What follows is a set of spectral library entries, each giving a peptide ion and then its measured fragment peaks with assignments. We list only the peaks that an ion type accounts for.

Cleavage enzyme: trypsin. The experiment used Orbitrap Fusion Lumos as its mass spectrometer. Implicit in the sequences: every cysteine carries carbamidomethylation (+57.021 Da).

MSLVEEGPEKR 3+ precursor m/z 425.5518
175.118 / 637 "y1", 191.084 / 254 "a2", 293.670 / 139 "y5(2+)"
303.213 / 278 "y2", 413.704 / 238 "y7-18(2+)", 422.711 / 193 "y7(2+)"
472.246 / 235 "y8(2+)", 529.306 / 199 "y4", 586.328 / 643 "y5"
715.371 / 658 "y6", 826.403 / 184 "y7-18", 844.415 / 1000 "y7"
943.482 / 406 "y8"
Confidence: high, 99%

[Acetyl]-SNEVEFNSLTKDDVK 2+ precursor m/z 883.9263
147.112 / 353 "y1", 226.082 / 746 "b2-18", 244.093 / 797 "b2"
246.181 / 301 "y2", 345.140 / 188 "a3", 355.122 / 146 "b3-18"
373.135 / 1000 "b3", 472.204 / 370 "b4", 476.236 / 183 "y4"
604.331 / 204 "y5", 705.373 / 310 "y6", 818.465 / 166 "y7"
905.492 / 183 "y8", 1019.541 / 313 "y9", 1166.605 / 425 "y10"
1277.636 / 216 "y11-18", 1295.647 / 624 "y11", 1394.709 / 170 "y12"
Confidence: high, 99%

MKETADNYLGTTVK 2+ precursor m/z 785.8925
136.075 / 211 "Y immonium", 147.112 / 422 "y1", 246.182 / 146 "y2"
260.143 / 619 "b2", 347.228 / 158 "y3", 371.174 / 211 "b3-18"
389.185 / 790 "b3", 505.297 / 451 "y5", 618.383 / 416 "y6"
711.365 / 156 "y13-18(2+)", 720.371 / 305 "y13(2+)", 895.490 / 386 "y8"
953.404 / 169 "b8", 1010.512 / 524 "y9", 1081.552 / 459 "y10"
1182.598 / 1000 "y11", 1293.634 / 367 "y12-18", 1311.642 / 944 "y12"
Confidence: high, 99%